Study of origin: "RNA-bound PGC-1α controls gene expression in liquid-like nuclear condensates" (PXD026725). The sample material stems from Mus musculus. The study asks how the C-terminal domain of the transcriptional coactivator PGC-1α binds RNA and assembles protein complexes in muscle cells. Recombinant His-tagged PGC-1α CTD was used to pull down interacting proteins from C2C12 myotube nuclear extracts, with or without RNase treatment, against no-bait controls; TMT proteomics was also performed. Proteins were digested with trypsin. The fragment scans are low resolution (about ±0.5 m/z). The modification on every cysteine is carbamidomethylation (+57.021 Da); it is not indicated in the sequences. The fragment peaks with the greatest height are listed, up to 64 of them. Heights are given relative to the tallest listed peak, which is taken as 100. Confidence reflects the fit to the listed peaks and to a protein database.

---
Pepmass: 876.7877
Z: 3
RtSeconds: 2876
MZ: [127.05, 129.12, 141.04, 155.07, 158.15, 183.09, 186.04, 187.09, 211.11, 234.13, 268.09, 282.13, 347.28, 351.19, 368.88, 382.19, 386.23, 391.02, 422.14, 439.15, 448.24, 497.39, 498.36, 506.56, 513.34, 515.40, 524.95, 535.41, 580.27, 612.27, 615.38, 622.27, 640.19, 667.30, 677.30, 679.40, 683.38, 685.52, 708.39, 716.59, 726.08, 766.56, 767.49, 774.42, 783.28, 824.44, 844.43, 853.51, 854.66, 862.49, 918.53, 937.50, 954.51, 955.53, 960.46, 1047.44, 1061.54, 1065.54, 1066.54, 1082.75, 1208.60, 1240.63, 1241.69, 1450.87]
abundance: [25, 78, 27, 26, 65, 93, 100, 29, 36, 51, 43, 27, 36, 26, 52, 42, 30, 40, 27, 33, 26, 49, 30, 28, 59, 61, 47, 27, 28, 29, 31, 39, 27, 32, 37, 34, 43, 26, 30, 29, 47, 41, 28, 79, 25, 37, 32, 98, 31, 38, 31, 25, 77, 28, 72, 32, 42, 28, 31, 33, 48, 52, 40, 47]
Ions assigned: y2 +SK (234.13), y3 +L (347.28), y4 +T (448.24), y5 +S (535.41), y6 +S (622.27), y7 +G (679.40), y8 +S (766.56), y9 +S (853.51), y10 +T (954.51), y11 +Q (1082.75), y13 +GT (1240.63), y14 2+ +L (677.30), y15 +P (1450.87), y15 2+ (726.08), b2 +NA (186.04), b8 (683.38), b9 2+ +P (391.02), b12 +PST (1065.54), y1-H2O (129.12), y10-NH3 (937.50), a2 (158.15), y9 isotope (854.66), y10 isotope (955.53)
Shortlist: {"NAGKGPTGPPSTLPLGTQTSSGSSTLSK": "99%"}
Molecular formula: C110H186N32O42; Theoretical neutral mass: 2627.3402 Da; Precursor error: +0.4 ppm; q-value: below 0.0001; Source protein: Arf-GAP with SH3 domain, ANK repeat and PH domain-containing protein 1 (Asap1, Q9QWY8); Residues: 812-839; Residues whose order the peaks leave open: N1-A2, G3-G8, P10-T12, G16-T17, S27-K28